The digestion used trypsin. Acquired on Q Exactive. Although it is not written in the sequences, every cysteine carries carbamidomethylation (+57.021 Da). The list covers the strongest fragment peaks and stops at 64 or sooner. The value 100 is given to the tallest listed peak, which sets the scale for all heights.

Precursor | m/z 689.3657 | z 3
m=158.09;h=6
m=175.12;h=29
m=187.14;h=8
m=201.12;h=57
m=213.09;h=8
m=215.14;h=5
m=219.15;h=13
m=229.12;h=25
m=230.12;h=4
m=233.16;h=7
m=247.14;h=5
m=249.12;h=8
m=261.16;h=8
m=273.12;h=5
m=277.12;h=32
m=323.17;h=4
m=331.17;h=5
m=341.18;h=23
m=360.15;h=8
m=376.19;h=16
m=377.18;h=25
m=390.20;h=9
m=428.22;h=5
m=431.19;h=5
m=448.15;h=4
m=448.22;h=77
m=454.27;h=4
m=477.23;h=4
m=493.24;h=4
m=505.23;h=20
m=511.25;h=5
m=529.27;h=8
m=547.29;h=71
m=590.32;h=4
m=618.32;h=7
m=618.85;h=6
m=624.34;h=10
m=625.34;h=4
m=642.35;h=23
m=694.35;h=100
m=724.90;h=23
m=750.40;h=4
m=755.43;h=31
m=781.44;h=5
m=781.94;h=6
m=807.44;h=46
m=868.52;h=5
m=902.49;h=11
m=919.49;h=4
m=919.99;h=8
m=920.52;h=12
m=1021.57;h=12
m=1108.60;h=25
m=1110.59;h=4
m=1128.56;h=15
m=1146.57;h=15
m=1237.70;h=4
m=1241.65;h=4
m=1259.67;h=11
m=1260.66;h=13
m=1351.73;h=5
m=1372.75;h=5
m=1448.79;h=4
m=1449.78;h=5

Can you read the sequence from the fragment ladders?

The precursor ion (m/z 689.3657, charge 3+) has a neutral mass of 2065.075 Da.

y ions: C-terminus first, starting mass water plus a proton (19.018):
y1 175.12: +156.10 = R
y3 377.18: +202.06 = a gap that fits A + M, or D + S (order open)
y4 448.22: +71.04 = A
y5 547.29: +99.07 = V
y6 694.35: +147.06 = F
y7 807.44: +113.09 = L/I
y8 920.52: +113.08 = L/I
y9 1021.57: +101.05 = T
y10 1108.60: +87.03 = S
y12 1351.73: +243.13 = a gap that fits D + K, or R + S (order open)
y13 1448.79: +97.06 = P
Going from the last y ion to the whole peptide (MH+): 617.29 = unidentified residues

Beginning at a proton (1.007), read the b ions from the N-terminus:
b2 229.12: +228.11 = a gap that fits D + L/I, or E + V, or M + P (order open)
b3 376.19: +147.07 = F
b4 505.23: +129.04 = E
b5 618.32: +113.09 = L/I
b(n) 1146.57: +528.25 = unidentified residues
b(n) 1372.75: +226.18 = possibly L/I + L/I

Reading, N- to C-terminus: (228.11 Da)FELP(243.13 Da)STLLFVA(202.06 Da)R (unresolved stretches are given as masses). L = Leu or Ile.

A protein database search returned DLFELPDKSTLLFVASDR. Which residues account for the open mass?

Gap 228.11 -> DL (228.111)
Gap 243.13 -> DK (243.122)
Gap 202.06 -> SD (202.059)
The whole peptide comes to 2065.073 Da, against 2065.075 measured.

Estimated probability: 99%
Fragment annotation: 694.35 -> y6, 448.22 -> y4, 547.29 -> y5, 201.12 -> a2, 807.44 -> y7, 277.12 -> int. FE, 175.12 -> y1, 1108.60 -> y10, 229.12 -> b2, 377.18 -> y3, 724.90 -> y13^2, 341.18 -> int. PDK, 642.35 -> int. PDKSTL, 505.23 -> b4, 376.19 -> b3, 1146.57 -> b10, 1128.56 -> b10-H2O, 219.15 -> int. FV-CO, 1021.57 -> y9, 920.52 -> y8, 1259.67 -> b11, 390.20 -> int. LFE, 249.12 -> int. FE-CO, 529.27 -> y5-H2O, 360.15 -> y3-NH3, 261.16 -> int. LF, 919.99 -> y16^2 isotope, 213.09 -> int. PD, 187.14 -> int. TL-CO, 233.16 -> int. LF-CO, 618.32 -> b5, 158.09 -> y1-NH3, 618.85 -> y11^2, 781.94 -> y14^2 isotope, 247.14 -> int. FV, 215.14 -> int. TL, 431.19 -> y4-NH3, 273.12 -> y2-NH3, 781.44 -> y14^2, 428.22 -> int. PDKS, 331.17 -> int. DKS, 1351.73 -> y12, 1372.75 -> b12, 1241.65 -> b11-H2O, 590.32 -> a5, 1448.79 -> y13, 454.27 -> int. LPDK, 477.23 -> a4, 919.49 -> y16^2